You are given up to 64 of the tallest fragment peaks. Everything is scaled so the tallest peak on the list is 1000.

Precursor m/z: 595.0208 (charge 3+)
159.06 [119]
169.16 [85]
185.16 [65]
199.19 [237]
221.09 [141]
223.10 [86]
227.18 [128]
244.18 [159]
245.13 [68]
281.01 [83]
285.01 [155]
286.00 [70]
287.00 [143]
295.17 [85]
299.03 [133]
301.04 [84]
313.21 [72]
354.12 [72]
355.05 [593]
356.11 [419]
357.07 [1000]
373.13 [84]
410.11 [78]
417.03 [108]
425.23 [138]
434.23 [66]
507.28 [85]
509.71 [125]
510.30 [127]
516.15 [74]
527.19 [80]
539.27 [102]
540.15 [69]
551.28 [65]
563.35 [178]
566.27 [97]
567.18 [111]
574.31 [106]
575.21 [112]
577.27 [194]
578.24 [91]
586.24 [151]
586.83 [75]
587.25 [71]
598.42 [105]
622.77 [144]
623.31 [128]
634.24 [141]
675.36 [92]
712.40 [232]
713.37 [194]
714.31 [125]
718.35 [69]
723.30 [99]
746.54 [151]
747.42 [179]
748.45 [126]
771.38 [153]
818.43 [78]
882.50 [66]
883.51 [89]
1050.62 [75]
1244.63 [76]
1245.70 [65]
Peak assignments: 244.18 y2, 357.07 y3, 598.42 y6, 712.40 y7, 882.50 y9, 1050.62 y11, 574.31 y12^2, 1244.63 y13, 622.77 y13^2, 227.18 b2, 539.27 b5, 510.30 y5-NH3, 883.51 b9-H2O, 199.19 a2, 1245.70 y13 isotope
Match: LLPSQPPPAAVNALGLPK (99%)
Molecular formula: C83H139N21O22 | Explained intensity: 31% | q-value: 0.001 | Specificity: one end was not made by the enzyme

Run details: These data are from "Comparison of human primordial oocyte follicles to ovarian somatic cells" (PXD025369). The analysed material came from Homo sapiens. Experimental condition: clinical group: ovarian surgery patients. The proteins underwent trypsin digestion. Recorded with HCD fragmentation (instrument: Orbitrap Eclipse). The fragment scans are low resolution (about ±0.5 m/z).